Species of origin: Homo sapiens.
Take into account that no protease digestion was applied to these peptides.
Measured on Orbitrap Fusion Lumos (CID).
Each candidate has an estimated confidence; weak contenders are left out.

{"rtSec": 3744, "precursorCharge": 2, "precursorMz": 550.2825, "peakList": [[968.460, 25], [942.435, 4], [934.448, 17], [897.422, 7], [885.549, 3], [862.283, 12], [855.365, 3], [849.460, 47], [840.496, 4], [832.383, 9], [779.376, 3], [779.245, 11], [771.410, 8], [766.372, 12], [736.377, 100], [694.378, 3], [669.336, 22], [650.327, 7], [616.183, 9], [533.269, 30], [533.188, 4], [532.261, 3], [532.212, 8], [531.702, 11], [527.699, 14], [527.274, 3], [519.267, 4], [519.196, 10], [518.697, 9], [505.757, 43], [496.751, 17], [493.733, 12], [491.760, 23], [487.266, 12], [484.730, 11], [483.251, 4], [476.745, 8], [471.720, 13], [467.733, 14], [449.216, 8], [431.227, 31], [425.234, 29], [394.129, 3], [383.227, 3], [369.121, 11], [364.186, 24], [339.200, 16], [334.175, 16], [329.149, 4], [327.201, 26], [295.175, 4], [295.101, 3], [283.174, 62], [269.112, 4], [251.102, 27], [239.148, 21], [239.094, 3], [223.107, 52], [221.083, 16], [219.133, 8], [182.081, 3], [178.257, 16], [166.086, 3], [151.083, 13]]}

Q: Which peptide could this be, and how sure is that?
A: SYLPHAPPFA - 0.99

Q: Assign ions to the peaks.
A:
- a2+, 223.107
- b2+, 251.102
- y3+, 334.175
- b3+, 364.186
- y8++, 425.234
- y4+, 431.227
- b9-H2O++, 496.751
- b9++, 505.757
- b6+, 669.336
- y7+, 736.377
- y8+, 849.460

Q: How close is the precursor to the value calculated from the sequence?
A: +0.6 ppm, based on a calculated m/z of 550.2822.